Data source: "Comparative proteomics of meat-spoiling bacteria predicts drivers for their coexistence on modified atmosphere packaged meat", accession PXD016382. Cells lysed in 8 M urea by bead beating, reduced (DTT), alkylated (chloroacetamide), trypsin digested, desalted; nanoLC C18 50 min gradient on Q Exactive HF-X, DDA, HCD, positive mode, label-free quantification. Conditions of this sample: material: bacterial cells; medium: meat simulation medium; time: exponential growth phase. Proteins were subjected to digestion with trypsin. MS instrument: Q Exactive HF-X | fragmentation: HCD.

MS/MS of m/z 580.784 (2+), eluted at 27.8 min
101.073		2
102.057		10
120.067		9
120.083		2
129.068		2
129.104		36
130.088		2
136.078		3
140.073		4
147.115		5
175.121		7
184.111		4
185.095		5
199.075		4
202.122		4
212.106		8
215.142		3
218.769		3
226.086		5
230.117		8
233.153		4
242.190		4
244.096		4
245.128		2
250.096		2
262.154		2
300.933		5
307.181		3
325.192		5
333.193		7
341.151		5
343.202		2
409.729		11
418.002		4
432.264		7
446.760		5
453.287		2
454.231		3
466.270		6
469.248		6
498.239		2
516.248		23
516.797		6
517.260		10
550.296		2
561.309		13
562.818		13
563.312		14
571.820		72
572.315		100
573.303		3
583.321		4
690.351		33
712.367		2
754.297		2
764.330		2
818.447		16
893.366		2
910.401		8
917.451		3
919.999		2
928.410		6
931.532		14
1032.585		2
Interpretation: ENSEKPNELT 0.90
Mods: none
Share of listed intensity explained: 10%
Bonds covered: 4 of 9
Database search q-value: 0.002
From protein: GNAT family N-acetyltransferase (RAK27_17445, A0AAW9JXU0)
Protein's organism: Carnobacterium maltaromaticum
Measured neutral mass: 1159.553 Da
Ion assignments: a1 (102.057), y1 (120.067), y2-H2O (215.142), b2-H2O (226.086), y2 (233.153), b2 (244.096), y5 (573.303), b8-H2O (910.401), y8 (917.451), b8 (928.410)
Apparently also in the isolation window: QTLKEEVASR, charge 2, m/z 580.83; its peaks: y1 (175.121), b2 (230.117), y2 (262.154), y3 (333.193), b3 (343.202), y4 (432.264), y5 (561.309), y6 (690.351), y7 (818.447), y8 (931.532), y9 (1032.585)